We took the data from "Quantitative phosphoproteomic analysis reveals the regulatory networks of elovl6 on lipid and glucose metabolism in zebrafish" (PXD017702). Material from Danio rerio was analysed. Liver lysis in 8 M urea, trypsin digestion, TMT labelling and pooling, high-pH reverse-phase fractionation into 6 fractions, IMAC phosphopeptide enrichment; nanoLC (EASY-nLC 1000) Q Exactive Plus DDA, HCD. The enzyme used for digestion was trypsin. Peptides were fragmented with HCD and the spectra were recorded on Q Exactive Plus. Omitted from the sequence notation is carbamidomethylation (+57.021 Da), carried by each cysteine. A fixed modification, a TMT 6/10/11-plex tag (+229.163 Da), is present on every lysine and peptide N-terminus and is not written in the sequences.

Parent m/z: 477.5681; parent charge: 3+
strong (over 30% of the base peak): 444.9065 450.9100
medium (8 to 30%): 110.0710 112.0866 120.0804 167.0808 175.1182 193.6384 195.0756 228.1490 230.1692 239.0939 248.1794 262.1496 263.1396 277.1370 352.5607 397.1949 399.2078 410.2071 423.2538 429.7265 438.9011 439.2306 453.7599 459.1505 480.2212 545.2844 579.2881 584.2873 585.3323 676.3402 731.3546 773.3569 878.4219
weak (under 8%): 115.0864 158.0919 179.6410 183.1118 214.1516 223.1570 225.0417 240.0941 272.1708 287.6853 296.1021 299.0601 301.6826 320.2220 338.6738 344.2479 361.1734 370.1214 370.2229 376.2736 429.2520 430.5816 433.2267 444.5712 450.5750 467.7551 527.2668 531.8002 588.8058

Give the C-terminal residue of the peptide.
R, that is, arginine.

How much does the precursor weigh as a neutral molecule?
It comes to 1429.682 Da, via (m/z − 1.00728) × 3.

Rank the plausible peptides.
RS(ph)FFGQHSR, 99%

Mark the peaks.
prec-H3PO4^3	444.9065
b2-H3PO4^2	228.1490
imm. F	120.0804
y1	175.1182
imm. H	110.0710
y5	584.2873
int(FFGQ)	480.2212
b2^2	277.1370
whole tag	230.1692
b1^2	193.6384
y7	878.4219
y3	399.2078
imm. R-NH3	112.0866
y6	731.3546
y2	262.1496
b3-H3PO4^2	301.6826
y1-NH3	158.0919
y4	527.2668
b6-H3PO4^2	467.7551

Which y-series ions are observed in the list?
y1, y2, y3, y4, y5, y6 and y7.

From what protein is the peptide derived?
IQ motif and Sec7 domain ArfGEF 1a isoform X1 (iqsec1a, A0AC58IIK5), residues 14 to 22.

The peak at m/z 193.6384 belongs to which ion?
The identity of the m/z 193.6384 peak is b1^2: the first residue (R), charge 2+.